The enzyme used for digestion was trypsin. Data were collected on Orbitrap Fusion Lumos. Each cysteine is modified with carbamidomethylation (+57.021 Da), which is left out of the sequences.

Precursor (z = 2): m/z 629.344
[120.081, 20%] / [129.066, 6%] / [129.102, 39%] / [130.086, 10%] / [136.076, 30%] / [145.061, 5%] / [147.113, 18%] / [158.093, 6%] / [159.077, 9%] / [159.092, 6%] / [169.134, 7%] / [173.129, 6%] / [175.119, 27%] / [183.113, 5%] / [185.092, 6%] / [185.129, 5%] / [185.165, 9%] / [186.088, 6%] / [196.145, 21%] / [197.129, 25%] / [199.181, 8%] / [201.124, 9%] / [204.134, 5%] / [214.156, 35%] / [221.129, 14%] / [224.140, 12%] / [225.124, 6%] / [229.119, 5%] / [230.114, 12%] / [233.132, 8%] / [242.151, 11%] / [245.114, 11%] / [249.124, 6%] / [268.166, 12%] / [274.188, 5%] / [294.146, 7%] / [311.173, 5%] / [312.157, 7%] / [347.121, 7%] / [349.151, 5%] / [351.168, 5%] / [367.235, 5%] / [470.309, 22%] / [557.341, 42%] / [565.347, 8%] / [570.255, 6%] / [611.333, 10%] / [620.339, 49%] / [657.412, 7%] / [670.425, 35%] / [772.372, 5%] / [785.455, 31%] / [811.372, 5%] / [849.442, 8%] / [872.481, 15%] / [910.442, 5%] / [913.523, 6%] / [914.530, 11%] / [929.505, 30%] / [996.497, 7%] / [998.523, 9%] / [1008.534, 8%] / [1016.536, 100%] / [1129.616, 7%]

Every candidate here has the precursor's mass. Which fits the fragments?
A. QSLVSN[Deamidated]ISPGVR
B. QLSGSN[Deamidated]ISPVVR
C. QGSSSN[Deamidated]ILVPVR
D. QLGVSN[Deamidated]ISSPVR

Answer: B
Series b and y, matched ions: 4 for A, 11 for B, 5 for C and 5 for D.

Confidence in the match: 0.99
Identified fragments:
y1	175.12
y2	274.19
y4	470.31
y5	557.34
y6	670.43
y7	785.46
y8	872.48
y9	929.51
y10	1016.54
y11	1129.62
b2	242.15
y1-NH3	158.09
y10-H2O	998.52
b2-H2O	224.14
b2-NH3	225.12
b3-H2O	311.17
b3-NH3	312.16
b6-H2O	570.26
a2	214.16
precursor-H2O++	620.34
int SG	145.06
int PV-CO	169.13
int LS-CO	173.13
int LS-H2O	183.11
int SP	185.09
int PV	197.13
int LS	201.12
int N[Deamidated]I	229.12
int SGSN[Deamidated]	347.12